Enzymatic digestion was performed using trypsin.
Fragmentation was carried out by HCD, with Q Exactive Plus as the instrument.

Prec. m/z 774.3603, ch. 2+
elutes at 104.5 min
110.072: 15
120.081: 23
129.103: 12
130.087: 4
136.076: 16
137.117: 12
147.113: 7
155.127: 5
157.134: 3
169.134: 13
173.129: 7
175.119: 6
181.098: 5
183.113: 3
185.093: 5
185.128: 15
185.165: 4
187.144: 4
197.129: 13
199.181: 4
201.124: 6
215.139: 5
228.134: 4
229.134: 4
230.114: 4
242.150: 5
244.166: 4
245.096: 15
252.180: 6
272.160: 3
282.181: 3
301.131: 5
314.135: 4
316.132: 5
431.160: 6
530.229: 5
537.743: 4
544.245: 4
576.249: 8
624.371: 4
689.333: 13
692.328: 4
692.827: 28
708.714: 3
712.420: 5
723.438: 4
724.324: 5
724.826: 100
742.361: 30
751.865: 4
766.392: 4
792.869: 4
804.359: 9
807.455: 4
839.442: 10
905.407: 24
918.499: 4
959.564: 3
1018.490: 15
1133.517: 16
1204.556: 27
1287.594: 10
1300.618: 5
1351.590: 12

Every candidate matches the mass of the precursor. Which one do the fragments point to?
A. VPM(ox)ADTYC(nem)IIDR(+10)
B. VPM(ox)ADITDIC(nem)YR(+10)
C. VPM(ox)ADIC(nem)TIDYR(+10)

B, i.e. VPM(ox)ADITDIC(nem)YR(+10).

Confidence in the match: 99%
Interpreted peaks: 724.826 is y11++, 742.361 is precursor-CH4SO++, 692.827 is y11-CH4SO++, 1204.556 is y9, 905.407 is y6, 136.076 is imm. Y, 1133.517 is y8, 245.096 is internal PM(ox), 185.128 is y1, 1018.490 is y7, 689.333 is y4, 197.129 is b2, 169.134 is a2, 1351.590 is y10, 1287.594 is y10-CH4SO, 804.359 is y5, 576.249 is y3, 431.160 is internal PM(ox)AD, 316.132 is internal PM(ox)A, 215.139 is internal IT, 530.229 is b5, 187.144 is internal IT-CO, 544.245 is internal PM(ox)ADI